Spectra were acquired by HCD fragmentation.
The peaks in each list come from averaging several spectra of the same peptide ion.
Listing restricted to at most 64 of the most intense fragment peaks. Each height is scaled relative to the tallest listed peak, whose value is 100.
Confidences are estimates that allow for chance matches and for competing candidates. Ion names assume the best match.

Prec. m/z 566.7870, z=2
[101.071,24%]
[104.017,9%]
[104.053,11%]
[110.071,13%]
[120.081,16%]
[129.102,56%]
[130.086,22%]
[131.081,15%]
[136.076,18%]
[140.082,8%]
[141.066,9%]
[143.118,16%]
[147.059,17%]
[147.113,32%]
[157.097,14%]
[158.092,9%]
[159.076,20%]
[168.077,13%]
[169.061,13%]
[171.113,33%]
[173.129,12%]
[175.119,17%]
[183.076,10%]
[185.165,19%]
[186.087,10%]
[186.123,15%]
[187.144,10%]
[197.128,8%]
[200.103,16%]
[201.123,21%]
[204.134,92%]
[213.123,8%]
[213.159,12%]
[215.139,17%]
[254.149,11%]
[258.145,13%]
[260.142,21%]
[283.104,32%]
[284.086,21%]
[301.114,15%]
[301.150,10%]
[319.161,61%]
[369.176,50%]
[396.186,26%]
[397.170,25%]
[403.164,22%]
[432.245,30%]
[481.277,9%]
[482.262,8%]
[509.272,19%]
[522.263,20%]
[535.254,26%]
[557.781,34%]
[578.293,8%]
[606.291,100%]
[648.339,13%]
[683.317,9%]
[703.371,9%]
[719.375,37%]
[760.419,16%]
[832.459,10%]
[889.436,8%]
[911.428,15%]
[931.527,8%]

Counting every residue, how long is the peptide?
10 amino acid residues.

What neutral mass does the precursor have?
The calculation (m/z − 1.00728) × 2 returns 1131.559 Da.

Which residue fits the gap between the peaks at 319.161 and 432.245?
The gap is 113.084, which matches leucine or isoleucine (L/I), residue mass 113.084.

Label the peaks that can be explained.
606.291 (y5); 204.134 (y2); 319.161 (y3); 129.102 (y1-H2O); 719.375 (y6); 557.781 (parent-H2O 2+); 147.113 (y1); 283.104 (b3-H2O); 432.245 (y4); 396.186 (b4-H2O); 397.170 (b4-NH3); 101.071 (a1); 130.086 (y1-NH3); 403.164 (int. C[Propionamide]LD); 284.086 (b3-NH3); 509.272 (b5-H2O); 186.123 (y2-H2O); 911.428 (b8-H2O); 301.114 (b3); 169.061 (b2-NH3); 168.077 (b2-H2O); 186.087 (b2); 301.150 (y3-H2O); 832.459 (y7); 683.317 (b6-H2O); 158.092 (a2)

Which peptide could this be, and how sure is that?
- QGDLIC[Propionamide]LDGK (99%)